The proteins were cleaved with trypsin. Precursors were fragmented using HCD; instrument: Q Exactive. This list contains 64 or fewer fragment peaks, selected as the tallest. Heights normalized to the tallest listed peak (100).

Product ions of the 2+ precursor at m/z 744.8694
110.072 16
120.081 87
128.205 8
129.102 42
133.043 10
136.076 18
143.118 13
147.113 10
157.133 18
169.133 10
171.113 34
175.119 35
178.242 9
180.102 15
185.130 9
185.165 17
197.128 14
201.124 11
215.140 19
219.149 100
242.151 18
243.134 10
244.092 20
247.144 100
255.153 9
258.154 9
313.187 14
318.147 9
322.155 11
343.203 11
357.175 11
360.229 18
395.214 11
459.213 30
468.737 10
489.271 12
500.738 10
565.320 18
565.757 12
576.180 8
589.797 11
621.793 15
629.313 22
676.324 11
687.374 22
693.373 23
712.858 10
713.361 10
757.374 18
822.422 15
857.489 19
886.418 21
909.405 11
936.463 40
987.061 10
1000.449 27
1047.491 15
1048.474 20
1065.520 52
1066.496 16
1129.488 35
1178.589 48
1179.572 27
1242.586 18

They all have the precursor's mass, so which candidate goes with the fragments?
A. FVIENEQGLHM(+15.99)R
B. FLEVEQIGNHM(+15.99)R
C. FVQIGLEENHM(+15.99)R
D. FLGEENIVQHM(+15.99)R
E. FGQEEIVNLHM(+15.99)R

FVIENEQGLHM(+15.99)R, choice A. Matched b and y ions: 14 for A, 6 for B, 6 for C, 3 for D and 3 for E.

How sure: 0.98
Matched peaks:
219.149	a2
247.144	b2
120.081	Imm-F
1178.589	y10-CH4SO
936.463	y8-CH4SO
175.119	y1
1129.488	y9
171.113	internal GL
459.213	y3
1000.449	y8
693.373	y6-CH4SO
629.313	y5
886.418	y7
244.092	internal EN
215.140	internal IE-CO
757.374	y6
360.229	b3
565.320	y5-CH4SO
1242.586	y10
110.072	Imm-H
621.793	y10++
822.422	y7-CH4SO
143.118	internal GL-CO
489.271	b4
395.214	y3-CH4SO
589.797	y10-CH4SO++
357.175	internal IEN
322.155	y2
500.738	y8++
468.737	y8-CH4SO++
243.134	internal IE
258.154	y2-CH4SO